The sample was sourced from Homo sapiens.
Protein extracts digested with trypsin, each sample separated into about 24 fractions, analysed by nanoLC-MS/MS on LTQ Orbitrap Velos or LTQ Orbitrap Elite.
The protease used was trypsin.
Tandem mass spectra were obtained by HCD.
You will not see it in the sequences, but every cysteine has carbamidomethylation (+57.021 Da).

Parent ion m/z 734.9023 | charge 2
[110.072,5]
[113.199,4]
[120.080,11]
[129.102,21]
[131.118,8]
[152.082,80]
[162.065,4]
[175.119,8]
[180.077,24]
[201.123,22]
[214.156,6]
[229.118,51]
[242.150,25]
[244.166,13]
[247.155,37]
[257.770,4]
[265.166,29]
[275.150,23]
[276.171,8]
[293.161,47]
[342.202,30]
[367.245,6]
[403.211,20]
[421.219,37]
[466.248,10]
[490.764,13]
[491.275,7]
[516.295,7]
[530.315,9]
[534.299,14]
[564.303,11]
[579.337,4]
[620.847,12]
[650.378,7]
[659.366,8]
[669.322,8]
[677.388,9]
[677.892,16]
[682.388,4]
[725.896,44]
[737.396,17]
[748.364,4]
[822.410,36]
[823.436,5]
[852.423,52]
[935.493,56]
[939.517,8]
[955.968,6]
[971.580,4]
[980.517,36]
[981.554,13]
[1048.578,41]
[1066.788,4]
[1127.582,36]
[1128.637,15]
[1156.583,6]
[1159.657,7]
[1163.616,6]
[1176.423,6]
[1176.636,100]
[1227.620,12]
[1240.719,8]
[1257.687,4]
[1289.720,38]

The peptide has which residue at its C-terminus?
R, that is, arginine.

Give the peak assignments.
175.119 (y1 +R); 822.410 (y6); 935.493 (y7 +I); 1048.578 (y8 +I); 1176.636 (y9 +Q); 1289.720 (y10 +L); 180.077 (b1 +(ac)-H); 293.161 (b2 +L); 421.219 (b3 +Q); 534.299 (b4 +I); 275.150 (b2-18); 403.211 (b3-18); 516.295 (b4-18); 152.082 (a1); 265.166 (a2); 725.896 (precursor-18(2+)); 214.156 (internal LQ-28); 242.150 (internal LQ); 110.072 (imm(H))

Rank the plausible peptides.
(ac)-HLQIIYEINQR - 0.99

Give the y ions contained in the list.
y1, y6, y7, y8, y9 and y10.

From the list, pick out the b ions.
b1, b2, b3 and b4.